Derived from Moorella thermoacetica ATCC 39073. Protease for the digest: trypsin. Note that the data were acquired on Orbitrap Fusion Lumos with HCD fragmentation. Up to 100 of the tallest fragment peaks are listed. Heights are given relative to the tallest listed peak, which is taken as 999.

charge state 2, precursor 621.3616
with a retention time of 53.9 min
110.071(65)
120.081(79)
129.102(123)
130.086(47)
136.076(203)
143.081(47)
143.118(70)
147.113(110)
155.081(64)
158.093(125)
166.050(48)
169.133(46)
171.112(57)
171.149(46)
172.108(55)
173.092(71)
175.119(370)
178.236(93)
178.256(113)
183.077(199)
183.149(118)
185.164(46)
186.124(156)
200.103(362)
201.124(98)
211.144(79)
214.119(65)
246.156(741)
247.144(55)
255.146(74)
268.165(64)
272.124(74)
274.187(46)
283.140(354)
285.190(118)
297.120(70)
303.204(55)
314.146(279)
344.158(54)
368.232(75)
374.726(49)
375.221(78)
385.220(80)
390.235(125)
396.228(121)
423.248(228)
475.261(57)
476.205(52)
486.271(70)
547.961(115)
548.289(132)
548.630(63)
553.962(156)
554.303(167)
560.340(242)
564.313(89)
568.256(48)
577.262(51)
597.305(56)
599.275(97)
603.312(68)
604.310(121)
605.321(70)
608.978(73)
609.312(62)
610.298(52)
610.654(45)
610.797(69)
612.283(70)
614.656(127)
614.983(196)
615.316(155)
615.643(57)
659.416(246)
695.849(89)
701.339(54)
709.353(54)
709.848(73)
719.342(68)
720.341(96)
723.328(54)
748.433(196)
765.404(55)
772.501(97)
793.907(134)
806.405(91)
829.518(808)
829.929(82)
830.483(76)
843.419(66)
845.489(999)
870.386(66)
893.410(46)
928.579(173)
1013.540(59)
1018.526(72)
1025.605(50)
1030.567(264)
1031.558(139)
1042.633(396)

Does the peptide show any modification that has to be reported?
No, there is none to report.

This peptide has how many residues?
Residue count: 13.

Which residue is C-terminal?
The residue is lysine (K).

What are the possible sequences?
AQNVGLVGLSGVK - 0.99

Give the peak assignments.
129.102 y1-18
130.086 y1-17
147.113 y1
172.108 a2
183.077 b2-17
200.103 b2
285.190 y3-18
297.120 b3-17
303.204 y3
314.146 b3
390.235 y4
560.340 y6
659.416 y7
772.501 y8
829.518 y9
928.579 y10
1025.605 y11-17
1042.633 y11

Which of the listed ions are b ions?
b2 and b3.

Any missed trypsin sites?
Zero missed sites.